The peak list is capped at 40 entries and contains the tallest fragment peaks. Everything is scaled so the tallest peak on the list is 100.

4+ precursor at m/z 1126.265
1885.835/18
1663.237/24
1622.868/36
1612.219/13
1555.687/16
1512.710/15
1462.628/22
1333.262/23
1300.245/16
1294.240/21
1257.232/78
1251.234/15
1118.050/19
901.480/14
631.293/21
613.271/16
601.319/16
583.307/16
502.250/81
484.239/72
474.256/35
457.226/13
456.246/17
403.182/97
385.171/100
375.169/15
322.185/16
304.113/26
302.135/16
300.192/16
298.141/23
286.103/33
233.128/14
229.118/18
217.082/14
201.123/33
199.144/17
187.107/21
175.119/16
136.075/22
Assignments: b4-H2O (385.171); b4 (403.182); b5 (502.250); b5-H2O (484.239); a5 (474.256); int. SDT-H2O (286.103); int. TV (201.123); int. SDT (304.113); immonium Y (136.075); b2 (187.107); int. VE (229.118); int. VV (199.144); int. TVV (300.192); b3 (302.135); b6-H2O (583.307); b6 (601.319); y1 (175.119); int. DT (217.082)
Proposed peptides: {"VSDTVVEPYN(deam)ATLSVHQLIENADETFC(cam)IDNEALYDIC(cam)SR": "very weak, 15%", "VSDTVVEPYNATLSVHQLIEN(deam)ADETFC(cam)IDNEALYDIC(cam)SR": "very weak, 15%", "VSDTVVEPYNATLSVHQLIENADETFC(cam)IDN(deam)EALYDIC(cam)SR": "very weak, 15%", "VSDTVVEPYNATLSVHQ(deam)LIENADETFC(cam)IDNEALYDIC(cam)SR": "very weak, 10%", "anything else": "weak, 45%"}
The fragments leave the site open.

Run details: Sample origin: Homo sapiens. The sample: strain: HEK293; material: cells; method: affinity purification LC-MS/MS, Q Exactive. The proteins had been digested by trypsin. Acquired with HCD fragmentation.